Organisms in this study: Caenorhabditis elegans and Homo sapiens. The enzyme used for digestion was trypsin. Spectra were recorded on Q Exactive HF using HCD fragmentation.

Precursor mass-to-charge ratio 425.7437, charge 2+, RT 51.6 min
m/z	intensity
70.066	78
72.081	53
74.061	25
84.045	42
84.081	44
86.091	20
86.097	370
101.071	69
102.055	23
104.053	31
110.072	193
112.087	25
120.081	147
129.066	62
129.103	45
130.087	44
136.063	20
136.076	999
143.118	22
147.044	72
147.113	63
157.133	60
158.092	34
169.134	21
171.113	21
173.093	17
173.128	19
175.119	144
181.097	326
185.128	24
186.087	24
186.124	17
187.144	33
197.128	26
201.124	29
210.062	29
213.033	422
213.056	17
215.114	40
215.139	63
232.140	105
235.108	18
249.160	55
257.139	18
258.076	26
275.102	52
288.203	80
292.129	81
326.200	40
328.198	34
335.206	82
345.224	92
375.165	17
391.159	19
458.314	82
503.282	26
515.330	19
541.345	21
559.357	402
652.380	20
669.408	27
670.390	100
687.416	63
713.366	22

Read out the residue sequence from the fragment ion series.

The 2+ precursor ion, m/z 425.7437, has neutral mass 849.473 Da.

Series: y; read from: C-terminus; start: water plus a proton (19.018):
y1 175.119: +156.101 = R
y2 288.203: +113.084 = L/I
y3 345.224: +57.021 = G
y4 458.314: +113.090 = L/I
y5 559.357: +101.043 = T
y6 687.416: +128.059 = Q
Difference between MH+ and the last y ion: 163.06 = Y

The peptide comes out as YQTLGIR, calculated mass 849.471 Da. Note that the steps do not separate L from I.

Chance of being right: 0.99
Identified fragments: immonium T (74.061), immonium Q-NH3 (84.045), immonium L/I (86.097), immonium Q (101.071), immonium R-NH3 (112.087), immonium Y (136.076), LG-CO internal (143.118), y1-NH3 (158.092), LG internal (171.113), y1 (175.119), TL-CO internal (187.144), TL-H2O internal (197.128), TL internal (215.139), b2-NH3 (275.102), y2 (288.203), b2 (292.129), y3-NH3 (328.198), y6-H2O²⁺ (335.206), y3 (345.224), b3-H2O (375.165), y4 (458.314), y5-H2O (541.345), y5 (559.357), y6-H2O (669.408), y6-NH3 (670.390), y6 (687.416)